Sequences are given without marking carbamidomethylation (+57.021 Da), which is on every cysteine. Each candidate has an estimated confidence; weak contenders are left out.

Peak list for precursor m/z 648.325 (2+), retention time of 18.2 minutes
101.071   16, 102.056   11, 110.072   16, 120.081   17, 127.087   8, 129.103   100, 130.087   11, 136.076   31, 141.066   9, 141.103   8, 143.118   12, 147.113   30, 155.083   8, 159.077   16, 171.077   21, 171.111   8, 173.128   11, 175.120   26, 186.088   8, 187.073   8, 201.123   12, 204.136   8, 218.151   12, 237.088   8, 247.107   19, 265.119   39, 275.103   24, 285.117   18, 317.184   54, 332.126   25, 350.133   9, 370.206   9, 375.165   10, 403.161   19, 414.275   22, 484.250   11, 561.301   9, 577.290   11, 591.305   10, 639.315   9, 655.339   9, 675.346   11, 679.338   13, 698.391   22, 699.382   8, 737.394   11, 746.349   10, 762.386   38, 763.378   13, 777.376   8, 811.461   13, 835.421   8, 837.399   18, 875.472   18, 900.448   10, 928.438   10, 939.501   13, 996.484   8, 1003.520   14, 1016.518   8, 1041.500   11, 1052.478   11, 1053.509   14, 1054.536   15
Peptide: EYGALSNM(ox)PVAK
Confidence: very high, 99%
Modified residues: oxidation on M8; Share of listed intensity explained: 43%; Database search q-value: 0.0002; From protein: Glutamyl aminopeptidase (ENPEP, Q07075); Position in protein: 252-263; Protein's organism: Homo sapiens; Precursor neutral mass: 1294.635 Da
Peak assignments:
101.071   16 (?), 102.056   11 (a1), 110.072   16 (?), 120.081   17 (?), 127.087   8 (?), 129.103   100 (y1-H2O), 130.087   11 (y1-NH3), 136.076   31 (imm(Y)), 141.066   9 (?), 141.103   8 (?), 143.118   12 (?), 147.113   30 (y1), 155.083   8 (?), 159.077   16 (?), 171.077   21 (?), 171.111   8 (?), 173.128   11 (?), 175.120   26 (?), 186.088   8 (?), 187.073   8 (?), 201.123   12 (y2-NH3), 204.136   8 (?), 218.151   12 (y2), 237.088   8 (?), 247.107   19 (?), 265.119   39 (a2), 275.103   24 (b2-H2O), 285.117   18 (?), 317.184   54 (?), 332.126   25 (b3-H2O), 350.133   9 (b3), 370.206   9 (?), 375.165   10 (?), 403.161   19 (b4-H2O), 414.275   22 (y4), 484.250   11 (?), 561.301   9 (y5), 577.290   11 (?), 591.305   10 (?), 639.315   9 (parent-H2O 2+), 655.339   9 (?), 675.346   11 (y6), 679.338   13 (?), 698.391   22 (?), 699.382   8 (?), 737.394   11 (?), 746.349   10 (?), 762.386   38 (y7), 763.378   13 (?), 777.376   8 (?), 811.461   13 (?), 835.421   8 (?), 837.399   18 (?), 875.472   18 (y8), 900.448   10 (?), 928.438   10 (?), 939.501   13 (?), 996.484   8 (?), 1003.520   14 (y10), 1016.518   8 (?), 1041.500   11 (?), 1052.478   11 (?), 1053.509   14 (?), 1054.536   15 (?)

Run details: The origin of the sample is Homo sapiens. Recorded for this sample: material: kidney biopsy, formalin-fixed paraffin-embedded; clinical group: focal segmental glomerulosclerosis (children). Proteolysis was carried out with trypsin. Precursors were fragmented using HCD; instrument: Q Exactive HF.